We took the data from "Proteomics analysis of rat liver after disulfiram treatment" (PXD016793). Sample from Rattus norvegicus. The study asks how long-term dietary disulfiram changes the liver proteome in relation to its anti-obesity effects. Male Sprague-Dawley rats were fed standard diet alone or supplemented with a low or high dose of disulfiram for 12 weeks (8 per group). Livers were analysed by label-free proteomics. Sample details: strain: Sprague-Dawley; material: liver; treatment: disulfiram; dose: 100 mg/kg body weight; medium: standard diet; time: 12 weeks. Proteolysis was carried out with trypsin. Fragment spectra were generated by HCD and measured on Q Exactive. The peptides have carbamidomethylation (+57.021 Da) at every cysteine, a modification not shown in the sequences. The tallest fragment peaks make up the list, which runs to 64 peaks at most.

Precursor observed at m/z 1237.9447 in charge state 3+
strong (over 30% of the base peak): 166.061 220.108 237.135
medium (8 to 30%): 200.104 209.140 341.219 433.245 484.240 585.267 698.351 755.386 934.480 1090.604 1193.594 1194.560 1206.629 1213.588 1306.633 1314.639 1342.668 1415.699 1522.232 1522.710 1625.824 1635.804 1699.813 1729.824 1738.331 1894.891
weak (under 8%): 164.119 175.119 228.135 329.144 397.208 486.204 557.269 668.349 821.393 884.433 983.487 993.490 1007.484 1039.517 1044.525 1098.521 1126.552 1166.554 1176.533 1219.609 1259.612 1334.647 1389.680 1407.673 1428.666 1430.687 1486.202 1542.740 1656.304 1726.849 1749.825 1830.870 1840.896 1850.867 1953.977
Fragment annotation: 237.14: b_2 | 1625.82: y_16 | 209.14: a_2 | 1738.33: b_32^2 | 433.25: y_4 | 698.35: internal-PDLCVI | 755.39: y_7 | 585.27: internal-PDLCV | 934.48: b_8 | 1415.70: y_14 | 1213.59: y_12 | 1314.64: y_13 | 1729.82: b_32-NH3^2 | 1840.90: y_18 | 1219.61: b_10 | 1334.65: b_11 | 1389.68: y_26^2 | 1126.55: y_11 | 821.39: b_7 | 1726.85: y_17 | 1542.74: b_13 | 1039.52: y_10 | 1953.98: y_19 | 993.49: b_17^2 | 228.14: internal-IN
Best match: VHPDLCVIWVDAHTDINTPLTTSSGNLHGQPVAF
Chance of being right: 99%
Chemical formula: C165H251N45O51S; Intensity explained: 46%; Bonds covered: 18 of 33; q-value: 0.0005; Protein's organism: Rattus norvegicus; Neutral mass: 3710.812 Da